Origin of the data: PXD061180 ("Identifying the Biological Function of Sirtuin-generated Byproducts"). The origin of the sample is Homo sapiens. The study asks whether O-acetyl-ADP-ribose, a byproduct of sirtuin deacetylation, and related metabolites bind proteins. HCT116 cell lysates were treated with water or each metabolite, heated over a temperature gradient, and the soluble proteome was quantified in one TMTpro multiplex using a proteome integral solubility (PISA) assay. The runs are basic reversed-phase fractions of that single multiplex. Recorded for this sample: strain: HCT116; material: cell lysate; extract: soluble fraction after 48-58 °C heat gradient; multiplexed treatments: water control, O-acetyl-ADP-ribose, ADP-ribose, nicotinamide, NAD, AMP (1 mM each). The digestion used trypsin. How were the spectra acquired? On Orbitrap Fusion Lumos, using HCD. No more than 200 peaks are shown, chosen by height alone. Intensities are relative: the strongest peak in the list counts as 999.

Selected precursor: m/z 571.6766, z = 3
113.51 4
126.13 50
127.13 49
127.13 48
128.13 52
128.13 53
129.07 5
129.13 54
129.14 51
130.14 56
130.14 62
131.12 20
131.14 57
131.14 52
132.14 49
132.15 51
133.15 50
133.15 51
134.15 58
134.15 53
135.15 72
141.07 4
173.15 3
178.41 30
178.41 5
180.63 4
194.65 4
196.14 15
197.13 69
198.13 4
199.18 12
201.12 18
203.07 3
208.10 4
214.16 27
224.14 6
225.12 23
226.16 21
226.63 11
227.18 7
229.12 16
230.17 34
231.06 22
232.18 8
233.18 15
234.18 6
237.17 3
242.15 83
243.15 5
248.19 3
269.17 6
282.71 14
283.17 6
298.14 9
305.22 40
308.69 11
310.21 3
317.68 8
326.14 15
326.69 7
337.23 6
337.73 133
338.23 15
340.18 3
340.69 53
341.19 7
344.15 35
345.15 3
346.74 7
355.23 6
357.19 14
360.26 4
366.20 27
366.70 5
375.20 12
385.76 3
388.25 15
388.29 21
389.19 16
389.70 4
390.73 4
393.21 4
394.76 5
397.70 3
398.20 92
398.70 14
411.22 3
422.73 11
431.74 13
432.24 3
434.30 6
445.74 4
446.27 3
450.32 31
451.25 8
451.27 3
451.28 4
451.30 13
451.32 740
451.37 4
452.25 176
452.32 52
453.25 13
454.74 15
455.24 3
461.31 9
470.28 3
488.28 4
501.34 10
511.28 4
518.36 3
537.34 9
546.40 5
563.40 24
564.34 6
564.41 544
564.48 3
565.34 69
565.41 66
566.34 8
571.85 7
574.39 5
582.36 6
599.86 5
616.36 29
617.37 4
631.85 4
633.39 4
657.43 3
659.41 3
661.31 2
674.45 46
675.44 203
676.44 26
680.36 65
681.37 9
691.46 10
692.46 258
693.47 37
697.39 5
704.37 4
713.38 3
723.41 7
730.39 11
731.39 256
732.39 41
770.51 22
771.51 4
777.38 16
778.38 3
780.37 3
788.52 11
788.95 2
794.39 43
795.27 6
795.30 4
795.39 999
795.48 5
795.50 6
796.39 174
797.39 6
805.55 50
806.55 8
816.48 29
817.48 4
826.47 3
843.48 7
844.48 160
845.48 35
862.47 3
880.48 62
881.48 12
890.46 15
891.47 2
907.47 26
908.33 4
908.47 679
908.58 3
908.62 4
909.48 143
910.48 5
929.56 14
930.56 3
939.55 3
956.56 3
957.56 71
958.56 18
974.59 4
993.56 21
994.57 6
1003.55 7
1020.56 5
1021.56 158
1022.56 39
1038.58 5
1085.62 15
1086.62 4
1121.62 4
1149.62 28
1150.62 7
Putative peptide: (+304.21)-M(+15.99)LDDLLQLK(+304.21) - confident, 99%
Formula: C64[13C]14H135N13[15N]4O22S | Bonds covered: 8 of 8 | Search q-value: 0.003 | Source protein: T-complex protein 1 subunit eta (CCT7, Q99832) | Residues: 185-193 | Order not fixed by the main ion series: none
Assignments: 126.13 reporter ion, 127.13 reporter ion, 127.13 reporter ion, 128.13 reporter ion, 128.13 reporter ion, 129.13 reporter ion, 129.14 reporter ion, 130.14 reporter ion, 130.14 reporter ion, 131.14 reporter ion, 131.14 reporter ion, 132.14 reporter ion, 132.15 reporter ion, 133.15 reporter ion, 133.15 reporter ion, 134.15 reporter ion, 134.15 reporter ion, 135.15 reporter ion, 199.18 int(LL-28), 201.12 int(LD-28), 203.07 int(DD-28), 214.16 int(LQ-28), 226.16 y1^2, 227.18 int(LL), 229.12 int(LD), 231.06 int(DD), 242.15 int(LQ), 243.15 int(LQ) iso1, 282.71 y2^2, 305.22 tag ion, 344.15 int(LDD), 345.15 int(LDD) iso1, 346.74 y3^2, 355.23 int(LLQ), 394.76 y4-17^2, 434.30 y1-17, 451.30 y5-17^2, 451.32 y1, 452.25 b1, 452.32 y1 iso1, 453.25 b1 iso1, 501.34 b2-64, 537.34 a2, 546.40 y2-18, 564.41 y2, 565.34 b2, 565.41 y2 iso1, 566.34 b2 iso1, 616.36 b3-64, 617.37 b3-64 iso1, 674.45 y3-18, 675.44 y3-17, 676.44 y3-17 iso1, 680.36 b3, 681.37 b3 iso1, 692.46 y3, 693.47 y3 iso1, 731.39 b4-64, 732.39 b4-64 iso1, 777.38 b4-18, 778.38 b4-18 iso1, 788.52 y4-17, 795.39 b4, 796.39 b4 iso1, 797.39 b4 iso2, 805.55 y4, 806.55 y4 iso1, 844.48 b5-64, 845.48 b5-64 iso1, 880.48 a5, 881.48 a5 iso1, 890.46 b5-18, 891.47 b5-18 iso1, 908.47 b5, 909.48 b5 iso1, 910.48 b5 iso2, 957.56 b6-64, 958.56 b6-64 iso1, 993.56 a6, 994.57 a6 iso1, 1003.55 b6-18, 1021.56 b6, 1022.56 b6 iso1, 1085.62 b7-64, 1086.62 b7-64 iso1, 1121.62 a7, 1149.62 b7, 1150.62 b7 iso1